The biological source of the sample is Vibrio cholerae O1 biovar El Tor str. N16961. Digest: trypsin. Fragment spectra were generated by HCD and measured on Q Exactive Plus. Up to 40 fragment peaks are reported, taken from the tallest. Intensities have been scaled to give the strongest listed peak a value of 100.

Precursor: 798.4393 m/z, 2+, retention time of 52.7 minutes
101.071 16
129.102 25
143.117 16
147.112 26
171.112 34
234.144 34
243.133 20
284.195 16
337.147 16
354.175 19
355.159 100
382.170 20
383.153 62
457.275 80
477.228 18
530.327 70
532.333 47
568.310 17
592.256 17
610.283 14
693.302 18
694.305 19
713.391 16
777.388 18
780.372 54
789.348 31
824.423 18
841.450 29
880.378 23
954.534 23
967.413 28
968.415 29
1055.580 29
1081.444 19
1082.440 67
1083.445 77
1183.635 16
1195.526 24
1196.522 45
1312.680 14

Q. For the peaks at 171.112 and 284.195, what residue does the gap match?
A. A difference of 113.083 is observed; it matches leucine or isoleucine (L/I), residue mass 113.084.

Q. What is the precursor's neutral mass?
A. The neutral mass is 1594.864 Da, from (m/z − 1.00728) × 2.

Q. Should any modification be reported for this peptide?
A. No modification to report.

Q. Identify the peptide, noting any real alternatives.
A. {"AVIEQTIQQQPNVK": "confident, 99%"}

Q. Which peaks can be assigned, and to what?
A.
  457.28 y4
  171.11 b2
  841.45 y7
  1055.58 y9
  147.11 y1
  129.10 y1-H2O
  954.53 y8
  354.18 int QQP
  824.42 y7-NH3
  568.31 y5-NH3
  1183.64 y10
  284.20 b3
  101.07 Imm-Q
  713.39 y6
  143.12 a2
  1312.68 y11

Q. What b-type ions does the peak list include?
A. b2 and b3.

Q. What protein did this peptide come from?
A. Lipopolysaccharide biosynthesis protein, putative (VC_0235, Q9KVB1), residues 216 to 229.

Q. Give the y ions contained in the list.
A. y1, y4, y6, y7, y8, y9, y10 and y11.

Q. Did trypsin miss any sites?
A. No missed sites.